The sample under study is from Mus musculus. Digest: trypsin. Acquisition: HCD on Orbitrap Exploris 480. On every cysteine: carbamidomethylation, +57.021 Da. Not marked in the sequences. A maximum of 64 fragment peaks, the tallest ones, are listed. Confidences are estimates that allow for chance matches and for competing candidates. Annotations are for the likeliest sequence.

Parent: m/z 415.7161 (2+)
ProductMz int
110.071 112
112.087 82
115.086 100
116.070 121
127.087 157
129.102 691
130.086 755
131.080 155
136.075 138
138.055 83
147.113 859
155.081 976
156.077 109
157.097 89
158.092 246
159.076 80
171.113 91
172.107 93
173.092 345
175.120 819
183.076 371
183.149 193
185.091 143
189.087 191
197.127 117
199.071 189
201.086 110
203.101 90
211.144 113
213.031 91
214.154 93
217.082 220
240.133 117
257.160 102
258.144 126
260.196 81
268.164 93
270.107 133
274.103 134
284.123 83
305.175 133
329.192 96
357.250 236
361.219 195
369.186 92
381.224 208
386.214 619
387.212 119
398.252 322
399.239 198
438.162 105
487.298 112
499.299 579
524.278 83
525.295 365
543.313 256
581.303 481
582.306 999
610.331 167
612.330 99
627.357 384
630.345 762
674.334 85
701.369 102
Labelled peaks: 129.102 -> y_1-H2O | 130.086 -> y_1-NH3 | 147.113 -> y_1 | 159.076 -> a_2 | 258.144 -> y_2-H2O | 274.103 -> b_3 | 701.369 -> y_7
Top hit: EGSPLAEK
Reliability: uncertain, 50%
Observed mass: 829.418 Da